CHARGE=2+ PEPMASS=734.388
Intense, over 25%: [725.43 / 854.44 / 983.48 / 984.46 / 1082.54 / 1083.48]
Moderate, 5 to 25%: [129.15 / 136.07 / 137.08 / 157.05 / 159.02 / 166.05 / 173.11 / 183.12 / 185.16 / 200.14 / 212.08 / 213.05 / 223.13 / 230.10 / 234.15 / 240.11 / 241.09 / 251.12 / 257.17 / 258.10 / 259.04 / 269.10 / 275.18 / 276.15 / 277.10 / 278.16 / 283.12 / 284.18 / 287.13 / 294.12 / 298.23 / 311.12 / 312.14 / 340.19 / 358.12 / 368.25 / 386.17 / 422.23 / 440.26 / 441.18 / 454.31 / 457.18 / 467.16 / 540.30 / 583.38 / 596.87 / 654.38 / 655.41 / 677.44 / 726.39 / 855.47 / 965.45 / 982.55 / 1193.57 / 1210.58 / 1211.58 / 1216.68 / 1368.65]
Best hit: VGTQVEEAAEGVLR(+10)
Match probability: 0.99
Could also be: none
Calculated monoisotopic mass: 1466.7604 Da
Share of listed intensity explained: 59%
Bonds covered: 11 of 13
Source protein: E3 ubiquitin-protein ligase TRIM56 (TRIM56, Q9BRZ2)
Protein's organism: Homo sapiens
Measured neutral mass: 1466.761 Da
Annotated peaks: [(185.16, "y1"), (298.23, "y2"), (454.31, "y4"), (583.38, "y5"), (654.38, "y6"), (854.44, "y8"), (983.48, "y9"), (1082.54, "y10"), (1210.58, "y11"), (1368.65, "y13"), (157.05, "b2"), (258.10, "b3"), (386.17, "b4"), (965.45, "y9-H2O"), (1193.57, "y11-NH3"), (596.87, "y11-H2O^2+"), (240.11, "b3-H2O"), (368.25, "b4-H2O"), (467.16, "b5-H2O"), (129.15, "a2"), (230.10, "a3"), (358.12, "a4"), (457.18, "a5"), (655.41, "y6 iso1"), (855.47, "y8 iso1"), (984.46, "y9 iso1"), (1083.48, "y10 iso1"), (1211.58, "y11 iso1")]

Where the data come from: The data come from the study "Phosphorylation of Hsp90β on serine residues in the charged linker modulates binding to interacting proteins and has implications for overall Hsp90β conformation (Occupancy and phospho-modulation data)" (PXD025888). The sample was taken from Homo sapiens. The peptides were measured on Orbitrap Fusion. MS2 resolution: low (0.5 m/z tolerance).